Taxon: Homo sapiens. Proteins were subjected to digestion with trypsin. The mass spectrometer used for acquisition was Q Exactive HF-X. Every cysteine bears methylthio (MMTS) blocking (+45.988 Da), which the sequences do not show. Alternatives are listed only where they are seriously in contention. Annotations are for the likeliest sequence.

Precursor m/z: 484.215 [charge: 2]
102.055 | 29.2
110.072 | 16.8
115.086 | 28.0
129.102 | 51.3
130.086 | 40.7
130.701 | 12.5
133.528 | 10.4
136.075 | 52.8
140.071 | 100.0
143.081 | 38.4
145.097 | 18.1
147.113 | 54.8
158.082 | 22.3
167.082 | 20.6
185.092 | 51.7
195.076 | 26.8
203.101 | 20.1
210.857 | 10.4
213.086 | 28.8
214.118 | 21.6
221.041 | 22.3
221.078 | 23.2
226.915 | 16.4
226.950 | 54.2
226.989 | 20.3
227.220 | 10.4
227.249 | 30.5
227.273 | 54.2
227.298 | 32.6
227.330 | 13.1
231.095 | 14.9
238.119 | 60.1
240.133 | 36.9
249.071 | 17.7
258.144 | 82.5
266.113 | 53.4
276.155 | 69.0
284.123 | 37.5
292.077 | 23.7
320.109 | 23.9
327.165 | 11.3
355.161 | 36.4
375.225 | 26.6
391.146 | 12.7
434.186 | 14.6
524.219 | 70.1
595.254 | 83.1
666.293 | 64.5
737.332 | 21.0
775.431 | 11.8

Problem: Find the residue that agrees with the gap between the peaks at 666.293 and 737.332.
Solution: A difference of 71.039 is observed; it matches alanine (A), residue mass 71.037.

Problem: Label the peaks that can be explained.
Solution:
- y1 +K, 147.113
- y2 +E, 276.155
- y3 +V, 375.225
- y4 +C, 524.219
- y5 +A, 595.254
- y6 +A, 666.293
- y7 +A, 737.332
- b2 +ET, 231.095
- y1-H2O, 129.102
- y1-NH3, 130.086
- y2-H2O, 258.144
- b2-H2O, 213.086
- b3-H2O, 284.123
- b4-H2O, 355.161
- a1, 102.055
- a2, 203.101
- internal AAA, 214.118
- internal AAC, 292.077
- internal ACV, 320.109
- internal AACV, 391.146

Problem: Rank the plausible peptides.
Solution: ETAAACVEK
Confidence in the match: very strong
Other contenders: none found

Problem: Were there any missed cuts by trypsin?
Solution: None.